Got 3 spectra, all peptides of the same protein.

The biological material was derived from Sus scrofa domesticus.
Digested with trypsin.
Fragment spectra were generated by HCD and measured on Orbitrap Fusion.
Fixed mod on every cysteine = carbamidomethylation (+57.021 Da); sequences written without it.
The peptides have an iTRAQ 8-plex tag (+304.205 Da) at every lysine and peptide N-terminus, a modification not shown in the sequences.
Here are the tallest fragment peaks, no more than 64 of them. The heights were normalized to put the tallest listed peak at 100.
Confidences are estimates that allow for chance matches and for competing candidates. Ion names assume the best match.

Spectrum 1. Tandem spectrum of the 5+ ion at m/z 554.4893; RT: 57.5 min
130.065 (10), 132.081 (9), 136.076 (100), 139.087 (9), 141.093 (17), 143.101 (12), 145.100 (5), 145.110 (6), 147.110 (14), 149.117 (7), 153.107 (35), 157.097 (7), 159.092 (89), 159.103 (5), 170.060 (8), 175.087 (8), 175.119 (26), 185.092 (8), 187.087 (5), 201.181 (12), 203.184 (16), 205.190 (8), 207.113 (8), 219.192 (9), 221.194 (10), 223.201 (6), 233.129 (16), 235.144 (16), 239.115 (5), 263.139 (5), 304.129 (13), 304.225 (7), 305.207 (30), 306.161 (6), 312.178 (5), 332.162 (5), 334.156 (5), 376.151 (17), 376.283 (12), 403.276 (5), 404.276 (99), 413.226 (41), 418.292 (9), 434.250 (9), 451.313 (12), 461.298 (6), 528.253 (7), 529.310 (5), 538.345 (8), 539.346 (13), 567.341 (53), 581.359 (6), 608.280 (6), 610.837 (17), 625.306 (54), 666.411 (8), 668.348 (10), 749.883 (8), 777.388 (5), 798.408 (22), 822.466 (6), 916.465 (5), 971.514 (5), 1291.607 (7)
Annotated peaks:
175.119	y1 +R
312.178	y2 +H
413.226	y3 +T
207.113	y3²⁺
528.253	y4 +D
625.306	y5 +P
529.310	y6²⁺ +K
610.837	y7²⁺ +Y
668.348	y8²⁺ +D
749.883	y9²⁺ +Y
798.408	y10²⁺ +P
404.276	b1 +V
567.341	b2 +Y
666.411	b3 +V
608.280	y5-NH3
822.466	b5-H2O
376.283	a1
539.346	a2
235.144	YV-CO internal
239.115	TH internal
263.139	YV internal
306.161	FW-CO internal
334.156	FW internal
376.151	PYD internal
971.514	PYDYK internal
136.076	immonium Y
159.092	immonium W
Putative peptide: VYVSSFWPYDYKPDTHR
Reliability: 0.99

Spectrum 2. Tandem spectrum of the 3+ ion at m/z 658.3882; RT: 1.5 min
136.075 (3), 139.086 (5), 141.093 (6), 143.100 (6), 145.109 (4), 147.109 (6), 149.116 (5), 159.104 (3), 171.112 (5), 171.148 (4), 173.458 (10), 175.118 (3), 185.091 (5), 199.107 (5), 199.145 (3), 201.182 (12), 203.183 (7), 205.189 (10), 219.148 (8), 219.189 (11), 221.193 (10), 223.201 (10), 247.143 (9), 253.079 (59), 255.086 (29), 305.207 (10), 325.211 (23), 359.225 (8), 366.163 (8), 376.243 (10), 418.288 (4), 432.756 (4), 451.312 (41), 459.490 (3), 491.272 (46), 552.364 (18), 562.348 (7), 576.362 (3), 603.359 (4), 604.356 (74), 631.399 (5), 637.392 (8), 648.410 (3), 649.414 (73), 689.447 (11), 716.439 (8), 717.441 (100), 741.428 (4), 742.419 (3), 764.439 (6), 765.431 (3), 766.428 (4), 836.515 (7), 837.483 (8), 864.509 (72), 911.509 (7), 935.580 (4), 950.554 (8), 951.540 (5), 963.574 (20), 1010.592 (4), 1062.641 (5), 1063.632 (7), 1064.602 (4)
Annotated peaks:
451.312	y1 +K
552.364	y2 +T
649.414	y3 +P
325.211	y3²⁺
764.439	y4 +D
911.509	y5 +F
376.243	b1 +A
491.272	b2 +D
604.356	b3 +L
717.441	b4 +I
864.509	b5 +F
963.574	b6 +V
1062.641	b7 +V
631.399	y3-H2O
576.362	a3
689.447	a4
836.515	a5
935.580	a6
171.112	PT-CO internal
171.148	VV-CO internal
199.107	PT internal
199.145	VV internal
219.148	FV-CO internal
247.143	FV internal
Putative peptide: ADLIFVVFDPTK
Reliability: 0.99

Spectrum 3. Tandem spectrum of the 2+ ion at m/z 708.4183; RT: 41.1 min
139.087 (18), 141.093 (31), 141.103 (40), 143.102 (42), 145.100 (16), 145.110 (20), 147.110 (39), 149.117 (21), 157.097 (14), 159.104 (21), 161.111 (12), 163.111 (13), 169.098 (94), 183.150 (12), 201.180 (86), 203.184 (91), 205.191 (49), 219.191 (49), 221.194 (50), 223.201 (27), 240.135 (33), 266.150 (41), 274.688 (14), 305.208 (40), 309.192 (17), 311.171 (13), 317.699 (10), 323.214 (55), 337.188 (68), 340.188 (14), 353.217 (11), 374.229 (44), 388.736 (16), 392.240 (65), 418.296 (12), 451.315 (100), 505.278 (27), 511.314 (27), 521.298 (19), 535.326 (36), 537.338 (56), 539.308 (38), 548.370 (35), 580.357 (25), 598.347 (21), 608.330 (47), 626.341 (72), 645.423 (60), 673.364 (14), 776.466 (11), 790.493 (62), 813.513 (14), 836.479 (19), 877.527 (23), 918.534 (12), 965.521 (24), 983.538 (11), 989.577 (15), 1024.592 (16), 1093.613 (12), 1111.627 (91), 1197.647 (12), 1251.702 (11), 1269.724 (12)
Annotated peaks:
451.315	y1 +K
580.357	y2 +E
790.493	y4 +PL
877.527	y5 +S
1024.592	y6 +F
392.240	b1 +S
539.308	b2 +F
626.341	b3 +S
836.479	b5 +PL
965.521	b6 +E
521.298	b2-H2O
608.330	b3-H2O
511.314	a2
598.347	a3
305.208	intact tag
Putative peptide: SFSPLEK
Reliability: 0.98

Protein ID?
Sarcalumenin (SRL, F1RK48).

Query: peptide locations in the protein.
SFSPLEK (489-495), ADLIFVVFDPTK (549-560), VYVSSFWPYDYKPDTHR (619-635).

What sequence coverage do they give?
Coverage = 36/804 residues = 4%.